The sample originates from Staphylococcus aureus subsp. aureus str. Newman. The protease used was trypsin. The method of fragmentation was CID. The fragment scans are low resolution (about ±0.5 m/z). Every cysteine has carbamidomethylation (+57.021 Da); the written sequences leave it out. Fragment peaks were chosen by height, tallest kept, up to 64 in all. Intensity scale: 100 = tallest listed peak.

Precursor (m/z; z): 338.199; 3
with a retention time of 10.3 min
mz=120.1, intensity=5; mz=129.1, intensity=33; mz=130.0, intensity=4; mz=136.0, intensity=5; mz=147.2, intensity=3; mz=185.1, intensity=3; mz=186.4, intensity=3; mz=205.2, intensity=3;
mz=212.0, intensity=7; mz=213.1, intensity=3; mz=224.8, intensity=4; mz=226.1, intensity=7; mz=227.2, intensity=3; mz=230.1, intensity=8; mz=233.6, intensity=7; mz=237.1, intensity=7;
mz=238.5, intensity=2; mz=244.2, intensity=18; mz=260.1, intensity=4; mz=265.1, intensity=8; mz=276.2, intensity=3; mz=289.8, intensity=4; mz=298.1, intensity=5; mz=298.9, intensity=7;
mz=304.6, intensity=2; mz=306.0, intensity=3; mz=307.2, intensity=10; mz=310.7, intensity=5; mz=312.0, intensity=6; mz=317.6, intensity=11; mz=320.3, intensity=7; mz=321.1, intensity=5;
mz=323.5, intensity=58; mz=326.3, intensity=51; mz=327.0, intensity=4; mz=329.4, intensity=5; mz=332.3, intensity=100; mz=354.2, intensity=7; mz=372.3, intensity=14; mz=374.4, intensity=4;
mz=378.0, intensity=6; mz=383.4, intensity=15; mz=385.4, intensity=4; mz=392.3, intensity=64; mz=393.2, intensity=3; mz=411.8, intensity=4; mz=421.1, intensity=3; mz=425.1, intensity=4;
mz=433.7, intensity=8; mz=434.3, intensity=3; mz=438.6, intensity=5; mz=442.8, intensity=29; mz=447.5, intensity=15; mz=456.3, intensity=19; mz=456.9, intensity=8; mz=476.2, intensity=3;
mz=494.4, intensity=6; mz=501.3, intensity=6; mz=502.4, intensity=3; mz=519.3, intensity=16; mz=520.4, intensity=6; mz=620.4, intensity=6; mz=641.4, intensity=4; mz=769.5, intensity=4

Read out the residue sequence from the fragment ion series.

Precursor m/z 338.199 at 3+ works out to 1011.575 Da neutral mass.

The y series is read from the C-terminus and starts from water plus a proton (19.018):
y1 147.2: +128.2 = K/Q
y2 244.2: +97.0 = P
y3 372.3: +128.1 = K/Q
y4 519.3: +147.0 = F
y5 620.4: +101.1 = T
Last y ion to whole peptide (MH+): 392.2 = an unresolved gap

The b series goes from the N-terminus, and its starting value is a proton (1.007):
b2 230.1: +229.1 = a gap, perhaps D + N, or K/Q + T
b4 494.4: +264.3 = a gap, perhaps T + Y
b5 641.4: +147.0 = F
b6 769.5: +128.1 = K/Q
Last b ion to whole peptide (MH+, less water): 225.1 = a gap, perhaps K/Q + P

From b 230.1, y 620.4 and the neutral mass: 163.1 = Y

These singly charged ions give only part of the sequence: [229.1]YTF(K/Q)P(K/Q).

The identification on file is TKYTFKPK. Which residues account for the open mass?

TK accounts for the 229.1 gap (calc. 229.143).
Peptide mass: 1011.575 Da (calculated).

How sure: high, 99%
Assigned peaks:
- 120.1: immonium F
- 129.1: y1-H2O+
- 136.0: immonium Y
- 147.2: y1+
- 230.1: b2+
- 244.2: y2+
- 310.7: y5++
- 332.3: parent-H2O+++
- 372.3: y3+
- 383.4: y6-H2O++
- 392.3: y6++
- 447.5: y7-H2O++
- 456.3: y7++
- 494.4: b4+
- 519.3: y4+
- 520.4: y4+ 13C
- 620.4: y5+
- 641.4: b5+
- 769.5: b6+